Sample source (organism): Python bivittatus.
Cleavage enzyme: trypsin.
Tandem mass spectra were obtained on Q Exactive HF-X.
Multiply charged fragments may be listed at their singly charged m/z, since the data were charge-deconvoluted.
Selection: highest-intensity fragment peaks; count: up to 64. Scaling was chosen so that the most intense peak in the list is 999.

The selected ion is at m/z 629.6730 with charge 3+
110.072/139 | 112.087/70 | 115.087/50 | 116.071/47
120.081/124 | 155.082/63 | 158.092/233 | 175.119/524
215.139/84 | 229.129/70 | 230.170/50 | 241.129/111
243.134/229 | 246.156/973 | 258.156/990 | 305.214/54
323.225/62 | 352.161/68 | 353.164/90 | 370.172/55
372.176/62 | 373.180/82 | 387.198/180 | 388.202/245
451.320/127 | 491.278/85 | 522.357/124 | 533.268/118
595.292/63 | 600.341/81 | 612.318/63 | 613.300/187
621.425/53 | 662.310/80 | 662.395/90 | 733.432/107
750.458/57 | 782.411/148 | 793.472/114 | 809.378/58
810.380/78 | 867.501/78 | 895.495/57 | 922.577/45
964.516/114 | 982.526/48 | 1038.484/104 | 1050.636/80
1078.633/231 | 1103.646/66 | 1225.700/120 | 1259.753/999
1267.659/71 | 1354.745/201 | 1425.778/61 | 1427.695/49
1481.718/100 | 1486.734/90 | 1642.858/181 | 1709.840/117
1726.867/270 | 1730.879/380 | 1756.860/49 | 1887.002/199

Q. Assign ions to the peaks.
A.
112.087 R-17 immonium
120.081 F immonium
158.092 y1-17
175.119 y1
229.129 y2-17
246.156 y2
305.214 tag ion
533.268 y5
662.310 y6
662.395 b3-17
733.432 b4-17
750.458 b4
809.378 y7
1038.484 y9
1050.636 a7
1078.633 b7
1225.700 b8
1354.745 b9
1425.778 b10
1887.002 p

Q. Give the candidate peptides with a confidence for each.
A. [TMTpro]-RFAAVTQFEATDAR
Probability correct: 99%
Other contenders: nothing close

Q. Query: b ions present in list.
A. b4, b7, b8, b9 and b10.

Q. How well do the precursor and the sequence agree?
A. Using the theoretical m/z of 629.6730, one obtains an error of 0.0 ppm.

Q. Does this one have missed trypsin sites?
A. It contains 1, located after R1.

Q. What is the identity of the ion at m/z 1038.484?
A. m/z 1038.484 is labelled y9, which refers to the last 9 residues (TQFEATDAR), charge 1+.